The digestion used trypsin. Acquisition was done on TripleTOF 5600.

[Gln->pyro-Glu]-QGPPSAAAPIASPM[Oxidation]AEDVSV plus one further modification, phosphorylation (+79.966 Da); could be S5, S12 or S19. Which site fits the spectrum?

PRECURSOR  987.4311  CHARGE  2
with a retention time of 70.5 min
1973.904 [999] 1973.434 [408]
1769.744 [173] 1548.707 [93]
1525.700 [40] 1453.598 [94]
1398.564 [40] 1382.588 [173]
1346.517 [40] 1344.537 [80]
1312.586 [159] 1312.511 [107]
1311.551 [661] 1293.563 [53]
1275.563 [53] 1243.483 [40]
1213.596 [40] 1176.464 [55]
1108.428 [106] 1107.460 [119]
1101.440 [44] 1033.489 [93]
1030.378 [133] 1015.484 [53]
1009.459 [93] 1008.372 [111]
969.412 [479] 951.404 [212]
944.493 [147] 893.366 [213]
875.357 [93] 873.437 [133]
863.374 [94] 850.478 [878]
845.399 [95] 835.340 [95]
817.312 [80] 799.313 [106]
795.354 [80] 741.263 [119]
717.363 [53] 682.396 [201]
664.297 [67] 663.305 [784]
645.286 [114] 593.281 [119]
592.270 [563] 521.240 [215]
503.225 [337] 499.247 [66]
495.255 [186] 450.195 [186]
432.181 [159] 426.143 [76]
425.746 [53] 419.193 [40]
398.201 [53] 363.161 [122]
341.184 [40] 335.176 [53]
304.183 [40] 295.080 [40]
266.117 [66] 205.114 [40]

The modification lies on S12, hence [Gln->pyro-Glu]-QGPPSAAAPIAS[Phospho]PM[Oxidation]AEDVSV. Fits S12, not S5: b7 at 592.270, b8 at 663.305 and y12 at 1311.551. On the basis of y2 at 205.114, y8 at 863.374 and b18 at 1769.744, the site that fits is S12, not S19.

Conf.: 0.99
What each peak is: 205.11 = y2, 266.12 = b3, 304.18 = y3, 363.16 = b4, 398.20 = internal PSAAA, 432.18 = b5-H2O, 450.20 = b5, 495.26 = internal PPSAAA, 503.23 = b6-H2O, 521.24 = b6, 592.27 = b7, 663.31 = b8, 863.37 = y8, 873.44 = b10, 944.49 = b11, 1030.38 = y9, 1213.60 = y12-H3PO4, 1293.56 = y12-H2O, 1311.55 = y12, 1382.59 = y13, 1769.74 = b18